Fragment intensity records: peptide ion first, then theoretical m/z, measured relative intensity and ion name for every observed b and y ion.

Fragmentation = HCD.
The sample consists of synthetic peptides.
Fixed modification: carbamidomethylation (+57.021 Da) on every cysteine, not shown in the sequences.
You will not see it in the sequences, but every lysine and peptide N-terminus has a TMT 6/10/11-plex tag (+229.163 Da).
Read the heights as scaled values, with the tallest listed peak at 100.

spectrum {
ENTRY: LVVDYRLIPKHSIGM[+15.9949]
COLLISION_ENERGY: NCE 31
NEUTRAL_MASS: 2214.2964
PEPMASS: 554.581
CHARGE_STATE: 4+
166.0532   10 y1
223.0747   17 y2
336.1588   4 y3
343.2543   3 b1
423.1908   3 y4
442.3227   3 b2
488.2949   1 b6++
507.7838   5 y7++
520.6358   100 y11+++
541.3911   1 b3
544.8369   1 b7++
552.6920   12 b10+++
560.2497   3 y5
598.3782   17 b11+++
601.3790   3 b8++
627.3889   17 b12+++
656.4180   81 b4
665.0836   10 b13+++
684.0908   9 b14+++
}

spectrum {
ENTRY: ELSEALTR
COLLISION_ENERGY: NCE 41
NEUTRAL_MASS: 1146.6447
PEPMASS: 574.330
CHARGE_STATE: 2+
175.1190   100 y1
276.1666   13 y2
359.2128   55 b1
389.2507   6 y3
460.2878   50 y4
472.2969   29 b2
559.3289   31 b3
589.3304   6 y5
676.3624   17 y6
688.3715   96 b4
759.4086   90 b5
789.4465   35 y7
872.4927   19 b6
}

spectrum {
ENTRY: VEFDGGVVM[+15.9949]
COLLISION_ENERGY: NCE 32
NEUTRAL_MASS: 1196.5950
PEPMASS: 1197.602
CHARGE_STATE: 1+
166.0532   2 y1
265.1216   4 y2
329.2386   20 b1
458.2812   36 b2
605.3496   16 b3
720.3766   100 b4
777.3980   16 b5
834.4195   67 b6
933.4879   90 b7
1032.5563   54 b8
}

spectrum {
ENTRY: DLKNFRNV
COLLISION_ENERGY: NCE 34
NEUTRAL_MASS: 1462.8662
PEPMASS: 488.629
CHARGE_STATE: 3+
118.0863   5 y1
232.1292   8 y2
345.1971   49 b1
388.2303   4 y3
408.2732   55 b3++
458.2812   8 b2
465.2946   100 b4++
503.8034   8 y6++
535.2987   4 y4
538.8289   56 b5++
560.3455   64 y7++
616.8794   5 b6++
649.3416   5 y5
}

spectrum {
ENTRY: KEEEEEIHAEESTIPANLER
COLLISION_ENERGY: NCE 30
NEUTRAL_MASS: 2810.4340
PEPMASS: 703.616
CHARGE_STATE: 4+
175.1190   3 y1
350.1928   13 y6++
406.7349   1 y7++
487.7816   1 b4++
494.9329   19 b8+++
518.6119   11 b9+++
531.2885   2 y4
552.3029   6 b5++
561.6261   26 b10+++
602.3256   3 y5
604.6403   39 b11+++
616.8242   20 b6++
633.6510   19 b12+++
667.3336   11 b13+++
673.3662   26 b7++
699.3784   100 y6
705.0282   4 b14+++
733.8654   2 y13++
741.8957   9 b8++
777.4142   4 b9++
790.4073   3 y14++
812.4625   10 y7
841.9355   2 b10++
906.4568   3 b11++
913.5101   9 y8
949.9728   2 b12++
1000.5422   13 y9
1057.0387   2 b14++
1129.5848   9 y10
1232.6411   1 b6
1258.6273   7 y11
1329.6644   5 y12
1345.7251   2 b7
}

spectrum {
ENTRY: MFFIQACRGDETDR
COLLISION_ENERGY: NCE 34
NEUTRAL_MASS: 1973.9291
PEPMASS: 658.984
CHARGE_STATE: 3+
175.1190   100 y1
290.1459   3 y2
361.2107   18 b1
391.1936   17 y3
424.6965   2 y7++
504.7118   2 y8++
508.2791   25 b2
520.2361   33 y4
540.2303   3 y9++
604.2596   2 y10++
635.2631   3 y5
642.3331   9 b8++
655.3475   57 b3
660.8017   5 y11++
670.8439   1 b9++
692.2845   18 y6
728.3574   40 b10++
734.3359   4 y12++
768.4316   21 b4
792.8787   15 b11++
807.8701   15 y13++
843.4025   4 b12++
896.4902   7 b5
900.9160   45 b13++
967.5273   3 b6
1127.5580   1 b7
}

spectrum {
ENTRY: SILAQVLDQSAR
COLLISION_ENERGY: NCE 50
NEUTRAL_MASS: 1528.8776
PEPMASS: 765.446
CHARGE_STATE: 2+
175.1190   52 y1
246.1561   10 y2
317.2022   100 b1
333.1881   8 y3
430.2863   59 b2
461.2467   42 y4
543.3704   50 b3
576.2736   4 y5
614.4075   33 b4
689.3577   2 y6
742.4661   24 b5
788.4261   1 y7
841.5345   2 b6
987.5218   1 y9
}

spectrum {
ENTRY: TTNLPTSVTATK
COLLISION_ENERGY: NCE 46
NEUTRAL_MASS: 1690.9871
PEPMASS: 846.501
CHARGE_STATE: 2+
331.2179   43 b1
376.2757   30 y1
432.2656   41 b2
477.3234   21 y2
517.3082   1 y8++
546.3085   100 b3
548.3605   15 y3
649.4082   14 y4
659.3926   26 b4
748.4766   3 y5
756.4453   1 b5
835.5087   4 y6
857.4930   3 b6
936.5563   3 y7
944.5250   2 b7
1033.6091   5 y8
}

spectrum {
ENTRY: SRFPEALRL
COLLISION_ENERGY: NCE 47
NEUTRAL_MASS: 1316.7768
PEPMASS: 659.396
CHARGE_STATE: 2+
132.1019   15 y1
288.2030   41 y2
317.2022   44 b1
401.2871   9 y3
423.7372   100 b5++
459.2558   47 b6++
472.3242   59 y4
473.3033   62 b2
515.7978   24 b7++
593.8483   29 b8++
620.3718   18 b3
698.4196   44 y6
845.4880   32 y7
846.4671   71 b5
917.5042   29 b6
}

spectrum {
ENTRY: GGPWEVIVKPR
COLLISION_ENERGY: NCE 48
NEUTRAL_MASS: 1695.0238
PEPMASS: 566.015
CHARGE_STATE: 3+
175.1190   27 y1
272.1717   39 y2
287.1917   20 b1
315.2184   2 y3++
344.2131   100 b2
364.7527   3 y4++
421.2947   4 y5++
441.2659   12 b3
470.8289   7 y6++
535.3502   1 y7++
627.3452   39 b4
629.4296   7 y3
676.9162   2 y9++
705.4269   1 y10++
728.4980   13 y4
756.3878   57 b5
841.5821   16 y5
855.4562   15 b6
940.6505   11 y6
968.5403   5 b7
1067.6086   2 b8
1069.6931   9 y7
1255.7725   5 y8
}

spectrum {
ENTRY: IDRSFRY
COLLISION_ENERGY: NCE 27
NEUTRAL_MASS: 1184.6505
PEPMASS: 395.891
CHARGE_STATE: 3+
182.0812   15 y1
286.6450   4 y4++
307.6948   35 b3++
338.1823   12 y2
343.2543   27 b1
351.2108   8 b4++
364.6956   100 y5++
422.2090   7 y6++
424.7450   19 b5++
458.2812   96 b2
485.2507   36 y3
572.2827   60 y4
}